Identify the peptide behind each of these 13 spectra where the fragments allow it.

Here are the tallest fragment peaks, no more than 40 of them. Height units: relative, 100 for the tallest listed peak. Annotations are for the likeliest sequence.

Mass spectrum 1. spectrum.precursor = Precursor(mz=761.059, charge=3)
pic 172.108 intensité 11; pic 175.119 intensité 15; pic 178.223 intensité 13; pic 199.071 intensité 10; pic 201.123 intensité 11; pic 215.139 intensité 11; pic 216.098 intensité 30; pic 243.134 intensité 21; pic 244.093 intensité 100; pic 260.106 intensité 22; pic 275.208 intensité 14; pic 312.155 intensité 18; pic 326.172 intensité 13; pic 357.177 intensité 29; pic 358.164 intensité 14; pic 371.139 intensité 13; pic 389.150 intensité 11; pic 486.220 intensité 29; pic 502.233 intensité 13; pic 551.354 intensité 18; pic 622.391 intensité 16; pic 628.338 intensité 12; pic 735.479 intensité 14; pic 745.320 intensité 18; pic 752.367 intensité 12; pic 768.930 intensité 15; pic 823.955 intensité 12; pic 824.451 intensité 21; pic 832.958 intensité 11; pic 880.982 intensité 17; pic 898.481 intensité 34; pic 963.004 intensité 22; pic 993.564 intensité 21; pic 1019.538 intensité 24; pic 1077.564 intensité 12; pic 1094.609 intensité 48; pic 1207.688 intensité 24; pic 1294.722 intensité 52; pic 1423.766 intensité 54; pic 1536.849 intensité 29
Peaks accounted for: 275.208 is y_2 | 551.354 is y_4 | 622.391 is y_5 | 735.479 is y_6 | 993.564 is y_8 | 1094.609 is y_9 | 1207.688 is y_10 | 1294.722 is y_11 | 1423.766 is y_12 | 1536.849 is y_13 | 768.930 is y_13²⁺ | 832.958 is y_14²⁺ | 898.481 is y_15²⁺ | 963.004 is y_16²⁺ | 1019.538 is y_17²⁺ | 244.093 is b_2 | 357.177 is b_3 | 486.220 is b_4 | 745.320 is b_6 | 823.955 is y_14-H2O²⁺ | 824.451 is y_14-NH3²⁺ | 216.098 is a_2 | 201.123 is int(SL) | 215.139 is int(LT) | 243.134 is int(LE) | 260.106 is int(MQ) | 358.164 is int(DLE) | 371.139 is int(EMQ-H2O) | 389.150 is int(EMQ) | 502.233 is int(LEMQ)
Plausible peptides:
  [Carbamidomethyl]-ADLEMQIESLTEELAYLKK (about even)
  AD[Carbamidomethyl]LEMQIESLTEELAYLKK (less likely)
Observed mass: 2280.155 Da

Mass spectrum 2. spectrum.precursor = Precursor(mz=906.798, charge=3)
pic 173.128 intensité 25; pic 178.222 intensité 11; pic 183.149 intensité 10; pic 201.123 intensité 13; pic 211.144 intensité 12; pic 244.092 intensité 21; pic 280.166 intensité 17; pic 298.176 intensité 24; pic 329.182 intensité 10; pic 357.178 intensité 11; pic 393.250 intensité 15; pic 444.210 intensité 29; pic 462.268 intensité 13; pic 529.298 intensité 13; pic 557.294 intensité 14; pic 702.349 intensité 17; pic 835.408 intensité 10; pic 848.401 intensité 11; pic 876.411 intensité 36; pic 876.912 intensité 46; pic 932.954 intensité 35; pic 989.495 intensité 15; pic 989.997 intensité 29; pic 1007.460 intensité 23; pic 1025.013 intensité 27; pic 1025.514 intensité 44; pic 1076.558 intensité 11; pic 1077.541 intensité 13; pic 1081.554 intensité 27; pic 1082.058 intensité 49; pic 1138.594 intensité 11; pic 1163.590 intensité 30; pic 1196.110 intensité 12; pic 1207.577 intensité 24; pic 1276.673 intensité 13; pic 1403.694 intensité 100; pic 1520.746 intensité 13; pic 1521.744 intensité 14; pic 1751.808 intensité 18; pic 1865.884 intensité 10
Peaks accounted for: none made
Plausible peptides: unassigned
Observed mass: 2717.372 Da

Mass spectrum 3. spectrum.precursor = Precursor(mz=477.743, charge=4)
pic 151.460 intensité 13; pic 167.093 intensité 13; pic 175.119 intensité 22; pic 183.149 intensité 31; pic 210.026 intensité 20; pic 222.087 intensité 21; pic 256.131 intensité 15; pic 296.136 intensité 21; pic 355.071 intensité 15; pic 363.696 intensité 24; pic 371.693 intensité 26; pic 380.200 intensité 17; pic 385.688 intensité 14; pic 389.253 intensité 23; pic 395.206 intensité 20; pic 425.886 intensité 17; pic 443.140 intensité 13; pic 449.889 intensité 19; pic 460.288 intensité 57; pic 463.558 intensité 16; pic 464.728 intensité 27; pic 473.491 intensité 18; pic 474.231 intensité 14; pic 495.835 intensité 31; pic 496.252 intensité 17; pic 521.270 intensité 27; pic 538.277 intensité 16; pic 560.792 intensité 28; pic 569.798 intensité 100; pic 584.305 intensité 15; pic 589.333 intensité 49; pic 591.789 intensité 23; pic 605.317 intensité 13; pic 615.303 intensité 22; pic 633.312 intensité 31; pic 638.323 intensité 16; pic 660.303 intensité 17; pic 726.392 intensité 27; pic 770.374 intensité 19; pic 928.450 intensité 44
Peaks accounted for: 175.119 is y_1 | 389.253 is y_3 | 460.288 is y_4 | 589.333 is y_5 | 726.392 is y_6 | 363.696 is y_6²⁺ | 928.450 is y_8 | 464.728 is y_8²⁺ | 521.270 is y_9²⁺ | 569.798 is y_10²⁺ | 380.200 is y_10³⁺ | 638.323 is y_11²⁺ | 425.886 is y_11³⁺ | 538.277 is y_14³⁺ | 296.136 is b_2 | 395.206 is b_3 | 496.252 is b_4 | 633.312 is b_5 | 770.374 is b_6 | 385.688 is b_6²⁺ | 591.789 is b_10²⁺ | 560.792 is y_10-H2O²⁺ | 615.303 is b_5-H2O | 605.317 is a_5 | 473.491 is parent-NH3⁴⁺
Plausible peptides:
  [Carbamidomethyl]-THVTHHPLSDHEATLR (about even)
  [Carbamidomethyl]-THVTHHPISDHEATLR (less likely)
Observed mass: 1906.943 Da

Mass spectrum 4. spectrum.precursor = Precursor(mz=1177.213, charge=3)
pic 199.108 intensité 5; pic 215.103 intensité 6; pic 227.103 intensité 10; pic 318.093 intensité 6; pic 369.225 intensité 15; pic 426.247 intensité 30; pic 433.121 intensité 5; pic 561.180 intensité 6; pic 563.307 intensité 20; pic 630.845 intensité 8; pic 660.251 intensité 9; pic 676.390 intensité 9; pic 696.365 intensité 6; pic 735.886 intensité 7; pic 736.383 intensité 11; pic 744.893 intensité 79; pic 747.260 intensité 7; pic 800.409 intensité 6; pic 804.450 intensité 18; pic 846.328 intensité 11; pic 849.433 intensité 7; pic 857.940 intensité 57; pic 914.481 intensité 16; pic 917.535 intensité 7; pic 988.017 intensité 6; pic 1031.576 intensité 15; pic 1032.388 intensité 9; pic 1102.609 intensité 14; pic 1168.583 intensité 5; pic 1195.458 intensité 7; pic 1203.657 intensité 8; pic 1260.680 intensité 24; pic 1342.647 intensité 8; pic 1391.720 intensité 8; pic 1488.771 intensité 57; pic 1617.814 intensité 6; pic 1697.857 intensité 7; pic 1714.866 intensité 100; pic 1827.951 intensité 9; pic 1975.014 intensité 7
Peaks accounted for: 369.225 is y_3 | 426.247 is y_4 | 563.307 is y_5 | 676.390 is y_6 | 804.450 is y_7 | 917.535 is y_8 | 1031.576 is y_9 | 1102.609 is y_10 | 1203.657 is y_11 | 1260.680 is y_12 | 630.845 is y_12²⁺ | 1391.720 is y_13 | 696.365 is y_13²⁺ | 1488.771 is y_14 | 744.893 is y_14²⁺ | 1617.814 is y_15 | 1714.866 is y_16 | 857.940 is y_16²⁺ | 1827.951 is y_17 | 914.481 is y_17²⁺ | 1975.014 is y_18 | 988.017 is y_18²⁺ | 1342.647 is y_24²⁺ | 215.103 is b_2 | 660.251 is b_6 | 846.328 is b_7 | 1032.388 is b_9 | 1195.458 is b_10 | 735.886 is y_14-H2O²⁺ | 736.383 is y_14-NH3²⁺ | 800.409 is y_15-H2O²⁺ | 1697.857 is y_16-NH3 | 849.433 is y_16-NH3²⁺ | 199.108 is int(PE-CO) | 227.103 is int(PE) | 318.093 is int(DSD) | 433.121 is int(DSDD)
Plausible peptides:
  VDSDDQWGEYSC[Propionamide]VFLPEPMGTANIQLHGPPR (more likely than not)
Observed mass: 3528.617 Da

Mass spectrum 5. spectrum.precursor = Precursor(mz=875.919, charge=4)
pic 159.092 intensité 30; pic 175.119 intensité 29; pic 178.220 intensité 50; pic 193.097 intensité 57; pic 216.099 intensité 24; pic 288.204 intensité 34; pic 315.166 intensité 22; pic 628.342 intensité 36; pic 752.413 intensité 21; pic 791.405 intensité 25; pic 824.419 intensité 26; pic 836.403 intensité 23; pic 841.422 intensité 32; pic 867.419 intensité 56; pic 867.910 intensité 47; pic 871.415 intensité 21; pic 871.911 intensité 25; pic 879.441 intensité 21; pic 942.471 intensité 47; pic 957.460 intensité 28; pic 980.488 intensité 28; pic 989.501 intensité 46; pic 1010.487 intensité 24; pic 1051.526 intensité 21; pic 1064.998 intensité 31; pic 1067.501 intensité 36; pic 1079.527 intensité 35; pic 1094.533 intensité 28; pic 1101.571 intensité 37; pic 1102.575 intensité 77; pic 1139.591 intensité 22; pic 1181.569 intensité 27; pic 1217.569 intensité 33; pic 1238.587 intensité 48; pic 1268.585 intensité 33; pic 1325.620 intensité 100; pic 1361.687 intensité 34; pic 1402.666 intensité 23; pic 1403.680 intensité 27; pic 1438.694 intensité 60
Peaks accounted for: 175.119 is y_1 | 288.204 is y_2 | 841.422 is y_6 | 942.471 is y_7 | 1079.527 is y_8 | 1402.666 is y_10 | 1067.501 is y_16²⁺ | 1217.569 is y_18²⁺ | 193.097 is a_1 | 871.415 is parent-H2O⁴⁺ | 315.166 is int(VTN) | 159.092 is Imm-W | 1403.680 is y_10+i
Plausible peptides:
  [Carbamidomethyl]-YPIEHGIVTNWDDMEKIWHHTFYNELR (less likely)
  YPIEH[Carbamidomethyl]GIVTNWDDMEKIWHHTFYNELR (less likely)
  YPIE[Carbamidomethyl]HGIVTNWDDMEKIWHHTFYNELR (less likely)
Observed mass: 3499.647 Da

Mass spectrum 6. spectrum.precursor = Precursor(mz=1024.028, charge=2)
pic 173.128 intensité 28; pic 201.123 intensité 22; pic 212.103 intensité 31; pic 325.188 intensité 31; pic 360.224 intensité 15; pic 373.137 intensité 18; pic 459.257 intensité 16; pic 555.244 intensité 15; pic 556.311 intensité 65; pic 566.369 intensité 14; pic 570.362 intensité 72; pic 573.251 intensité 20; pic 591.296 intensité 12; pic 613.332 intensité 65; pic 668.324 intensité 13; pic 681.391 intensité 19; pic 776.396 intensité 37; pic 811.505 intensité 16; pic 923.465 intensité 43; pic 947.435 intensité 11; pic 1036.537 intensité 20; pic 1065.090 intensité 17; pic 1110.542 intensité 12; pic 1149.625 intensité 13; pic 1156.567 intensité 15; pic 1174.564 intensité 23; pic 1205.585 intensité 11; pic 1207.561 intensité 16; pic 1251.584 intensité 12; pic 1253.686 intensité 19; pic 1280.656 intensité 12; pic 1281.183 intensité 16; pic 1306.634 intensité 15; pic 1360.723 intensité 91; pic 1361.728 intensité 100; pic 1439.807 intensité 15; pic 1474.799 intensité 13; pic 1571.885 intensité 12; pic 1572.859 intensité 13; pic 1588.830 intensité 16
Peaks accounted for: 459.257 is y_5 | 556.311 is y_6 | 613.332 is y_7 | 776.396 is y_8 | 923.465 is y_9 | 1149.625 is y_11 | 1474.799 is y_14 | 201.123 is b_2 | 573.251 is b_6 | 555.244 is b_6-H2O | 668.324 is b_7-H2O | 173.128 is a_2 | 373.137 is int(EGAD)
Plausible peptides:
  SLEGADLPN[Deamidated]LLFYGPPGTGK (about even)
  SLEGADLPNLLFYGPPGTGK at M+1 (about even)
Taxon: Homo sapiens | Observed mass: 2046.041 Da

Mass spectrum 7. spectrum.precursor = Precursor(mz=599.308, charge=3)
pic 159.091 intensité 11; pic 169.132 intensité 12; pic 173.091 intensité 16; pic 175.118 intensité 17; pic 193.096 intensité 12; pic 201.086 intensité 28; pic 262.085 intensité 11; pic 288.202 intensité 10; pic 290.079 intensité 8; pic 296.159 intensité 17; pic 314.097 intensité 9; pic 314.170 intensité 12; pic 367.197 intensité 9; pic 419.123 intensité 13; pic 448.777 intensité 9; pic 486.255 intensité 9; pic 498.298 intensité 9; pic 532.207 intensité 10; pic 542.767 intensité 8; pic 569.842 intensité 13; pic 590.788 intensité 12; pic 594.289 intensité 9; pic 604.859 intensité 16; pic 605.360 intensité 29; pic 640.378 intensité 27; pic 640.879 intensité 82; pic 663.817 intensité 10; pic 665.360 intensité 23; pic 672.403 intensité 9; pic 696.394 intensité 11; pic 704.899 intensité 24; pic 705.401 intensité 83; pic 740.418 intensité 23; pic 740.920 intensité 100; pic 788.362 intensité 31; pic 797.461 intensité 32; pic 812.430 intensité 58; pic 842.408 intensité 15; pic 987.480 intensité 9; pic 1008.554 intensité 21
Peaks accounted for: none made
Plausible peptides: unknown
Observed mass: 1794.902 Da

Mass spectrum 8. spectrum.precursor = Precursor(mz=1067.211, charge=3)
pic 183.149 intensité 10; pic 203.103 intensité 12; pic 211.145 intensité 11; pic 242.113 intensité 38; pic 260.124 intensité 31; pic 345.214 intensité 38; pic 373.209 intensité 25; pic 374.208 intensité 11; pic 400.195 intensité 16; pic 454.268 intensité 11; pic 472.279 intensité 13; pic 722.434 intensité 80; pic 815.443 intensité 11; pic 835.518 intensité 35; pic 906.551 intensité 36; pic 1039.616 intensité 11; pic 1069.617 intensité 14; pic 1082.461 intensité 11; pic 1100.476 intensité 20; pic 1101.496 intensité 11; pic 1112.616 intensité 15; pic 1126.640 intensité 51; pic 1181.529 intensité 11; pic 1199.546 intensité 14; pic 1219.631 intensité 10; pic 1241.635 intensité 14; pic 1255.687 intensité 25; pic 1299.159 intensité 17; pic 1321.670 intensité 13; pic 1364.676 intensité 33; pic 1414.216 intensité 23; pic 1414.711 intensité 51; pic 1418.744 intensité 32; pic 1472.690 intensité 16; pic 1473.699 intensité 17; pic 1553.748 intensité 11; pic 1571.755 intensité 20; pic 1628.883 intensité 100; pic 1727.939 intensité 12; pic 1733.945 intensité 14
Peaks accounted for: 722.434 is y_6 | 835.518 is y_7 | 906.551 is y_8 | 1069.617 is y_9 | 1126.640 is y_10 | 1255.687 is y_11 | 1418.744 is y_12 | 1628.883 is y_14 | 1727.939 is y_15 | 1241.635 is y_23²⁺ | 1299.159 is y_24²⁺ | 1414.216 is y_26²⁺ | 203.103 is b_2 | 260.124 is b_3 | 373.209 is b_4 | 472.279 is b_5 | 1472.690 is b_15 | 1571.755 is b_16 | 1364.676 is b_26²⁺ | 242.113 is b_3-H2O | 454.268 is b_5-H2O | 1553.748 is b_16-H2O | 345.214 is a_4 | 183.149 is int(PI-CO) | 211.145 is int(PI) | 374.208 is int(PIY) | 1414.711 is y_26²⁺+i | 1473.699 is b_15+i
Plausible peptides:
  TTGIVMDSGDGVTHTVPIYEGYALPH[Oxidation]AILR (about even)
  TTGIVMDSGDGVTHTVPIYEGYALP[Oxidation]HAILR (less likely)
Observed mass: 3198.611 Da

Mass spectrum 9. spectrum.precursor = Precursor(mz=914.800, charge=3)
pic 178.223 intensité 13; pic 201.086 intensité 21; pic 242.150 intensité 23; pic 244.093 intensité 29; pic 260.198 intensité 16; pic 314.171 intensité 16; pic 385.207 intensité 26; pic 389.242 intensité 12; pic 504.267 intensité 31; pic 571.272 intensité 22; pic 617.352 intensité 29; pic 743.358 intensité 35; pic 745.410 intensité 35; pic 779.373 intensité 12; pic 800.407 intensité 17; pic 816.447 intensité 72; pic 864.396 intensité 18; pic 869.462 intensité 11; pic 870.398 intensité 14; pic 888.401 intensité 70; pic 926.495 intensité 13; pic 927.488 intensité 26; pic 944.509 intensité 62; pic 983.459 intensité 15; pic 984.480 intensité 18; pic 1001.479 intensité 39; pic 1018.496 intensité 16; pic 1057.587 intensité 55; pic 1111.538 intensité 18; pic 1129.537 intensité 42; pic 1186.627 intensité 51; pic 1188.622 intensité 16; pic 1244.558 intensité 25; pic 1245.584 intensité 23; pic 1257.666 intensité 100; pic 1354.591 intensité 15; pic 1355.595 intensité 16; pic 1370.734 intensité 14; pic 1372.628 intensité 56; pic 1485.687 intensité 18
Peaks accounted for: 260.198 is y_2 | 389.242 is y_3 | 504.267 is y_4 | 617.352 is y_5 | 745.410 is y_6 | 816.447 is y_7 | 944.509 is y_8 | 1057.587 is y_9 | 1186.627 is y_10 | 1257.666 is y_11 | 1370.734 is y_12 | 385.207 is b_3 | 571.272 is b_5 | 888.401 is b_8 | 1001.479 is b_9 | 1129.537 is b_10 | 1244.558 is b_11 | 1372.628 is b_12 | 1485.687 is b_13 | 743.358 is b_13²⁺ | 926.495 is y_8-H2O | 927.488 is y_8-NH3 | 870.398 is b_8-H2O | 983.459 is b_9-H2O | 1111.538 is b_10-H2O | 1354.591 is b_12-H2O | 1355.595 is b_12-NH3 | 201.086 is int(AE) | 242.150 is int(LQ) | 244.093 is int(QD) | 314.171 is int(IAE)
Plausible peptides:
  [Formyl]-KLDGETTDLQDQIAELQAQIDELK (more likely than not)
Observed mass: 2741.378 Da

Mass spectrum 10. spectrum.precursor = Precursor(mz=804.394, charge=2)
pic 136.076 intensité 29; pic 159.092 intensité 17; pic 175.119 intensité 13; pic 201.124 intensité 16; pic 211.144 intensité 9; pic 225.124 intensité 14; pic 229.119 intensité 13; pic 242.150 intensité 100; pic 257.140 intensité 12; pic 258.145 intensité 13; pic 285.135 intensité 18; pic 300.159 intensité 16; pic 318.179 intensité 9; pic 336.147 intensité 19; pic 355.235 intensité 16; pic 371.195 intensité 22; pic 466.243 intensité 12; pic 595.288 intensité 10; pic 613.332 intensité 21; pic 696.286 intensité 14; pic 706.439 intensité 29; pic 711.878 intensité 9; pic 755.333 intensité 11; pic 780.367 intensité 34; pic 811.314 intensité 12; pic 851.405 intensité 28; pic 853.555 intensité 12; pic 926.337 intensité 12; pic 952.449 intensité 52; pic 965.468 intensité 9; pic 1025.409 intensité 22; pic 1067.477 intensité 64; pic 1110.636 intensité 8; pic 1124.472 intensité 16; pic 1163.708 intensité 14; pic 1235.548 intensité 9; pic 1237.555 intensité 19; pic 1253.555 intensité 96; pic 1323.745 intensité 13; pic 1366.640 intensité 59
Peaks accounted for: 175.119 is y_1 | 595.288 is y_4 | 780.367 is y_6 | 851.405 is y_7 | 952.449 is y_8 | 1067.477 is y_9 | 1253.555 is y_10 | 1366.640 is y_11 | 242.150 is b_2 | 355.235 is b_3 | 1235.548 is y_10-H2O | 225.124 is b_2-NH3 | 159.092 is Imm-W
Plausible peptides:
  LQIWDTAGQE[Carbamidomethyl]SFR (less likely)
Observed mass: 1606.773 Da

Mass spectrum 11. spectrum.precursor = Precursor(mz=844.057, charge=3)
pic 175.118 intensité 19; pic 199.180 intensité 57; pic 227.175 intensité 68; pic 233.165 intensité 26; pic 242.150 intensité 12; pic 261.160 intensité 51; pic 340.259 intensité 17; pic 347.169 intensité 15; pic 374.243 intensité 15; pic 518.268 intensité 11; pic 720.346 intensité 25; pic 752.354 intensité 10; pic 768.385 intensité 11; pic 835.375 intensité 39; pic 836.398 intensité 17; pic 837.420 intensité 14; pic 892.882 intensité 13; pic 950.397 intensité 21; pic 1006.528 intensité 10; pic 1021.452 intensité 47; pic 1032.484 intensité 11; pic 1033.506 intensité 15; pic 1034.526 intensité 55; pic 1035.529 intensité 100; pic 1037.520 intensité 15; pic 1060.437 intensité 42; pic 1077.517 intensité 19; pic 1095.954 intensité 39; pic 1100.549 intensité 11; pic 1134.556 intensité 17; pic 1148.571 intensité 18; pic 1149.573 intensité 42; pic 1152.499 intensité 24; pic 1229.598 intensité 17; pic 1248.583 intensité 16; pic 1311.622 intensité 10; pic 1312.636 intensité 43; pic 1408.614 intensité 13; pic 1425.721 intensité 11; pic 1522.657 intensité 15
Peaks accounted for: none made
Plausible peptides: no reliable match
Observed mass: 2529.149 Da

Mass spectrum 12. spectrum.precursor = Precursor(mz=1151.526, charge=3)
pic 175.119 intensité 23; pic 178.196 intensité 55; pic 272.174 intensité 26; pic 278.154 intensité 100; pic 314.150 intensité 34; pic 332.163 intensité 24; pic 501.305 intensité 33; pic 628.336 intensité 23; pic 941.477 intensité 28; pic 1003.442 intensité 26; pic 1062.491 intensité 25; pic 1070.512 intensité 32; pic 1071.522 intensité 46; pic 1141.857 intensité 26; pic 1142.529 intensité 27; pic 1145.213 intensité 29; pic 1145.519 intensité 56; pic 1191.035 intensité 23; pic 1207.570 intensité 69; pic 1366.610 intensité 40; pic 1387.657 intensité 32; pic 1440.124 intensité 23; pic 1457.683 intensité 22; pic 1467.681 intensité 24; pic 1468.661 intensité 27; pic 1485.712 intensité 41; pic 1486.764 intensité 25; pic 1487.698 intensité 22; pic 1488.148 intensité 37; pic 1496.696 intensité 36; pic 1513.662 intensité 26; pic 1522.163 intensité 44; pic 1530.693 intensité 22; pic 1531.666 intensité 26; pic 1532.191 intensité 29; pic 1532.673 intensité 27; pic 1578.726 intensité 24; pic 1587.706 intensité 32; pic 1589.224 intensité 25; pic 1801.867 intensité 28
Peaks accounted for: 278.154 is y_2 | 941.477 is y_8 | 1070.512 is y_9 | 1207.570 is y_10 | 1488.148 is b_26²⁺ | 1531.666 is b_27²⁺ | 1366.610 is y_24-NH3²⁺ | 1145.519 is parent-H2O³⁺ | 314.150 is int(SIM-H2O) | 332.163 is int(SIM)
Plausible peptides:
  FRCPEALFQPCFLGM[Oxidation]ESCGIHETTFNSIMK (about even)
Observed mass: 3451.556 Da

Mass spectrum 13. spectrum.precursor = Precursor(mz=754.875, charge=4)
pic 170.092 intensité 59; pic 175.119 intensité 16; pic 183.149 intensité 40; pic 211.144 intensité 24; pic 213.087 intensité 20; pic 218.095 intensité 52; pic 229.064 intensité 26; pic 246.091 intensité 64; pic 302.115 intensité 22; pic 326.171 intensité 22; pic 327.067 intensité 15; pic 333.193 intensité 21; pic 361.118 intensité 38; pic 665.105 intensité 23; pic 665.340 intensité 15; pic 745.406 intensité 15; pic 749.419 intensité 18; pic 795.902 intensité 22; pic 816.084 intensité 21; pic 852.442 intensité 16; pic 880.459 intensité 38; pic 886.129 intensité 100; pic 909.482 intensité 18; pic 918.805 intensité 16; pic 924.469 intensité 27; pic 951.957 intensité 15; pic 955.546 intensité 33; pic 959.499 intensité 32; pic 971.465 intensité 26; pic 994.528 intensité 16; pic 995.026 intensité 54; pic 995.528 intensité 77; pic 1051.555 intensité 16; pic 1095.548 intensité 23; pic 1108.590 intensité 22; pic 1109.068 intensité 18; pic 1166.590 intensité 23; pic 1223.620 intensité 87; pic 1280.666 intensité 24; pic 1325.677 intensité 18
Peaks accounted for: 333.193 is y_2 | 1325.677 is y_11 | 795.902 is y_13²⁺ | 852.442 is y_14²⁺ | 995.026 is y_17²⁺ | 1108.590 is y_19²⁺ | 1223.620 is y_21²⁺ | 816.084 is y_21³⁺ | 886.129 is y_23³⁺ | 924.469 is y_24³⁺ | 246.091 is b_2 | 361.118 is b_3 | 229.064 is b_2-NH3 | 218.095 is a_2 | 183.149 is int(PL-CO) | 211.144 is int(PL) | 213.087 is int(DP) | 326.171 is int(DPL) | 995.528 is y_17²⁺+i
Plausible peptides:
  NMDPLN[Deamidated]DNIATLLHQSSDKFVSELWK (about even)
  NMDPLNDN[Deamidated]IATLLHQSSDKFVSELWK (less likely)
Taxon: Homo sapiens | Observed mass: 3015.471 Da

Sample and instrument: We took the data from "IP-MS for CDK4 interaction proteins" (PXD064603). The analysed material came from Homo sapiens. HEK-293T cells transfected with Flag-CDK4 or Flag empty vector for 48 h, NP-40 lysis, Flag M2-agarose immunoprecipitation, SDS-PAGE, in-gel digestion; Orbitrap Fusion Lumos LC-MS/MS. Recorded for this sample: strain: HEK-293T; material: cells; genotype: Flag empty vector; treatment: anti-Flag immunoprecipitation; time: 48 h after transfection; extract: Flag M2-agarose pull-down, SDS-PAGE. The proteins had been digested by trypsin. MS2 spectra: HCD, acquired on Orbitrap Fusion Lumos.